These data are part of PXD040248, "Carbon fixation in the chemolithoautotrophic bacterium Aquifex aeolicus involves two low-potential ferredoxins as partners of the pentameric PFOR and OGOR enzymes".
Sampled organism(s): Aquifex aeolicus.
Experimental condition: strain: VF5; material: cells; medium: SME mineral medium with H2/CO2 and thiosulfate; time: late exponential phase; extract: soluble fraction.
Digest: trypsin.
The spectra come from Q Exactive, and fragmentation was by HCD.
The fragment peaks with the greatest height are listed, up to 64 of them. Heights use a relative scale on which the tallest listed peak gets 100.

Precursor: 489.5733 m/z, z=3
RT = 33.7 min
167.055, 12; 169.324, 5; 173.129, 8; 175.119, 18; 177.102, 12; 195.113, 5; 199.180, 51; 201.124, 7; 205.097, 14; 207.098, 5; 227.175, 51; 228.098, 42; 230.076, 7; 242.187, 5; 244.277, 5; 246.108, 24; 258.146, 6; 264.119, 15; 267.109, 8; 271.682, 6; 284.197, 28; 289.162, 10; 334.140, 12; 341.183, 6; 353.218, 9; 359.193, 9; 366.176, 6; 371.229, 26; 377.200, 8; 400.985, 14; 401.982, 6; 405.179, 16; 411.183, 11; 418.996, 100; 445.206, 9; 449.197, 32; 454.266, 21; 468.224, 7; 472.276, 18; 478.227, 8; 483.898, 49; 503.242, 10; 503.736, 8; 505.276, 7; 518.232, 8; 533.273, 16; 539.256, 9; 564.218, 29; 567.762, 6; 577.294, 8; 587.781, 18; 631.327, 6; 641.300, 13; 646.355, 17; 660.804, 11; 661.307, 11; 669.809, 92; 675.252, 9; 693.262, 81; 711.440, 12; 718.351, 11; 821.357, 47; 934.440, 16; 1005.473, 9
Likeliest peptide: KGFEALKEDC[+57.0215]NR
Probability: 0.99
Modified residues: carbamidomethylation on C10
Formula: C61H99N19O21S
Mass error: -0.2 ppm
Matched intensity: 52%
Protein match: Thiamine-binding protein domain-containing protein (aq_2067, O67847)
Residues: 104-115
Organism: Aquifex aeolicus
Neutral mass: 1465.698 Da
Residues the ladder does not order: none
Marked peaks: 175.12 = y1+ | 177.10 = int. GF-CO | 205.10 = int. GF | 242.19 = int. LK | 258.15 = int. KE | 289.16 = y2+ | 334.14 = int. GFE | 353.22 = int. LKE-H2O | 371.23 = int. LKE | 405.18 = int. GFEA | 411.18 = y6++ | 445.21 = b4-NH3+ | 449.20 = y3+ | 483.90 = p-NH3+++ | 503.24 = y8++ | 505.28 = a5+ | 533.27 = b5+ | 564.22 = y4+ | 567.76 = y9++ | 641.30 = y10++ | 646.36 = b6+ | 660.80 = y11-H2O++ | 661.31 = y11-H2O++ isotope | 669.81 = y11++ | 675.25 = y5-H2O+ | 693.26 = y5+ | 821.36 = y6+ | 934.44 = y7+ | 1005.47 = y8+